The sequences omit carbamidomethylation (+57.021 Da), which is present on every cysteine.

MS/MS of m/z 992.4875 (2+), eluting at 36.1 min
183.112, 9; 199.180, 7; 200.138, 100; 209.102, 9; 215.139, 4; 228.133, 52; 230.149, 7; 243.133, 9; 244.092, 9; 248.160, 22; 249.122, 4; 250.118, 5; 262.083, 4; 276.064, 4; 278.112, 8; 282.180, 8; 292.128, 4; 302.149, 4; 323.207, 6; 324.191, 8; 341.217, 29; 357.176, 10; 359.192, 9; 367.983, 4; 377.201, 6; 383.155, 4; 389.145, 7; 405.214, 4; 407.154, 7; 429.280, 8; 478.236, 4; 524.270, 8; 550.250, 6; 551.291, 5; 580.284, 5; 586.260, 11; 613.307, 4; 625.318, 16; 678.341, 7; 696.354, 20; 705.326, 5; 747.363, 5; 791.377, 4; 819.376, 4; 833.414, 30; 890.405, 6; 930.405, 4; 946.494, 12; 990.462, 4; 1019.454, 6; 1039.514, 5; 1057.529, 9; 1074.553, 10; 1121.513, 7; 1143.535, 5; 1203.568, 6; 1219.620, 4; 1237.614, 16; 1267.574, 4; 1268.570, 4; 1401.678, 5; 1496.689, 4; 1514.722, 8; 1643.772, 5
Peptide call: NLLENYYQLHATFETK - secure, 99%
PTMs: none | Monoisotopic mass: 1982.9738 Da | Precursor mass error: -6.7 ppm | Intensity explained: 74% | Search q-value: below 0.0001 | Taxon: Flavobacterium johnsoniae | Precursor neutral mass: 1982.960 Da | Order not shown by the fragments: N1-L2, N5-Y6, T15-K16
Peak labels: {"y2": 248.160, "y3": 377.201, "y4": 524.270, "y5": 625.318, "y6": 696.354, "y7": 833.414, "y8": 946.494, "y9": 1074.553, "y10": 1237.614, "y12": 1514.722, "y13": 1643.772, "b2": 228.133, "b3": 341.217, "b6": 747.363, "y2-H2O": 230.149, "y3-H2O": 359.192, "y6-H2O": 678.341, "y9-NH3": 1057.529, "b3-H2O": 323.207, "b3-NH3": 324.191, "a2": 200.138, "int(HA)": 209.102, "int(LE-CO)": 215.139, "int(LE)": 243.133, "int(EN)": 244.092, "int(TF)": 249.122, "int(NY-CO)": 250.118, "int(NY)": 278.112, "int(YQ)": 292.128, "int(LEN)": 357.176, "int(ENY-H2O)": 389.145, "int(YQL)": 405.214, "int(ENY)": 407.154}

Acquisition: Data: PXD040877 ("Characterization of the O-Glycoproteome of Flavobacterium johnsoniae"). Derived from Flavobacterium johnsoniae UW101. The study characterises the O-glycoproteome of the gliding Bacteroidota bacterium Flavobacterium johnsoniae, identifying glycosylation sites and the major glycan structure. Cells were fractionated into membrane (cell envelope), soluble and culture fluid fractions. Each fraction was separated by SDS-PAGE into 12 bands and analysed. Sample conditions: strain: UW101; material: soluble fraction; extract: SDS-PAGE gel bands, trypsin digest. Protein digestion was performed with trypsin. Instrument used: Orbitrap Fusion Lumos.